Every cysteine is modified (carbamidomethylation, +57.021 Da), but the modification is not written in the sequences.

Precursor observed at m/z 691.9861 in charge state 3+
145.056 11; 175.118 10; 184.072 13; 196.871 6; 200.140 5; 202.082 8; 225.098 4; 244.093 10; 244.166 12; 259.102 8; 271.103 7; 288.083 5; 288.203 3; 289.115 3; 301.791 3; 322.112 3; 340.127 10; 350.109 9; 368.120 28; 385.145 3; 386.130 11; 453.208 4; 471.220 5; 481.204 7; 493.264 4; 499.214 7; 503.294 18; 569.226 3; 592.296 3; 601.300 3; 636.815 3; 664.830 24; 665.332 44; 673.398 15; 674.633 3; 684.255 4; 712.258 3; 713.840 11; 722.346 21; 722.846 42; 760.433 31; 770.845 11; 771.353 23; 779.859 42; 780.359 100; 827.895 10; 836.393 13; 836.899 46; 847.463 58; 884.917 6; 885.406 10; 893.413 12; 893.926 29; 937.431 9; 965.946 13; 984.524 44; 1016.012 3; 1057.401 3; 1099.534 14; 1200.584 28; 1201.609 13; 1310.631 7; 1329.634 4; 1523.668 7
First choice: GSGSNLDN[+0.9840]GATDHSSGISQIR
Estimated confidence: moderate
Neutral mass: 2072.936 Da
Fragment assignments: 175.118 -> y1, 184.072 -> b3-H2O, 202.082 -> b3, 225.098 -> internal HS, 244.093 -> internal N[+0.9840]GA, 259.102 -> internal GSN, 271.103 -> b4-H2O, 288.083 -> internal DN[+0.9840]G, 288.203 -> y2, 289.115 -> b4, 322.112 -> internal DHS-H2O, 340.127 -> internal DHS, 385.145 -> b5-H2O, 386.130 -> b5-NH3, 499.214 -> b6-NH3, 503.294 -> y4, 592.296 -> y11-NH3²⁺, 664.830 -> y13²⁺, 673.398 -> y6, 713.840 -> y14-NH3²⁺, 722.346 -> y14²⁺, 760.433 -> y7, 770.845 -> y15-H2O²⁺, 771.353 -> y15-NH3²⁺, 779.859 -> y15²⁺, 827.895 -> y16-NH3²⁺, 836.393 -> y16²⁺, 847.463 -> y8, 884.917 -> y17-NH3²⁺, 893.413 -> y17²⁺, 984.524 -> y9, 1099.534 -> y10, 1200.584 -> y11, 1310.631 -> y13-H2O

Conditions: In terms of species, the sample is from Sordaria macrospora. Conditions of this sample: strain: R19027 (wild type); genotype: wild type; genome: PRJNA391581; material: mycelium; time: 7 days; medium: BMM liquid medium; method: trypsin digestion, pH 8. Digestion: trypsin.